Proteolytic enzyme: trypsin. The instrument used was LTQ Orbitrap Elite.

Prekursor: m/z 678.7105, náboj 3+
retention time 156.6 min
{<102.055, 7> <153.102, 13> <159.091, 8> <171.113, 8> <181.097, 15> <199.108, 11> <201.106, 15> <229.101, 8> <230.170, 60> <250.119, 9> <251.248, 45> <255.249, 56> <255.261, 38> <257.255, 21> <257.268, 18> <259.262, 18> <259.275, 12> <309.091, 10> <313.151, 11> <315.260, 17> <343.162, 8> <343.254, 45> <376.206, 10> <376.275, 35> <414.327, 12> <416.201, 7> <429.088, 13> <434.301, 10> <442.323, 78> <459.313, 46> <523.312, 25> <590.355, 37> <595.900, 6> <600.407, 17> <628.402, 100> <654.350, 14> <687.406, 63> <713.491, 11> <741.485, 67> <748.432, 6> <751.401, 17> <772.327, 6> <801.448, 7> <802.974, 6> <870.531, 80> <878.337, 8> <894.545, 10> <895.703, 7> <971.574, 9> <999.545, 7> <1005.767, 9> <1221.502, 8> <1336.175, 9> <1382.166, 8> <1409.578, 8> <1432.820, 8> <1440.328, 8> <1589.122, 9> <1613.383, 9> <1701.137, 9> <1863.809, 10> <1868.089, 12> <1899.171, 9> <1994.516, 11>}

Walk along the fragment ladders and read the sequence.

The neutral mass is 2033.110 Da for the 3+ precursor at m/z 678.7105.

We read the y series from the C-terminus, starting from water plus a proton (19.018):
y1 376.275: +357.257 = K(+229.16)
y2 523.312: +147.037 = M(+15.99)
y3 654.350: +131.038 = M
y4 751.401: +97.051 = P
Delta (MH+ - last y): 1282.72 = a gap (residues unknown)

Beginning at a proton (1.007), read the b ions from the N-terminus:
b1 343.254: +342.247 = L/I with the terminal +229.16
b2 442.323: +99.069 = V
b3 628.402: +186.079 = W
b4 741.485: +113.083 = L/I
b5 870.531: +129.046 = E
b6 971.574: +101.043 = T

Across the two ladders, b 971.574 to the complement of y 751.401: 312.15 = a gap (residues unknown)

Sequence with mass gaps: (tmt)-LVWLET[gap 312.15]PMM(ox)K(tmt). L stands for leucine or isoleucine, which have the same mass.

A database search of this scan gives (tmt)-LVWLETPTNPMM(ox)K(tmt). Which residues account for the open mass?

Gap 312.15 -> PTN (312.143)
The peptide's calculated mass is 2033.110 Da.

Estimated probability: 98%
Assigned peaks: 102.055 (E immonium) | 159.091 (W immonium) | 171.113 (int. TP-CO) | 181.097 (int. TP-H2O) | 199.108 (int. TP) | 201.106 (int. PM-CO) | 229.101 (int. PM) | 230.170 (intact tag) | 313.151 (int. PTN) | 315.260 (a1) | 343.254 (b1) | 376.206 (y4++) | 376.275 (y1) | 414.327 (a2) | 442.323 (b2) | 459.313 (y2-CH4SO) | 523.312 (y2) | 590.355 (y3-CH4SO) | 600.407 (a3) | 628.402 (b3) | 654.350 (y3) | 687.406 (y4-CH4SO) | 713.491 (a4) | 741.485 (b4) | 751.401 (y4) | 801.448 (y5-CH4SO) | 870.531 (b5) | 971.574 (b6) | 999.545 (y7-CH4SO)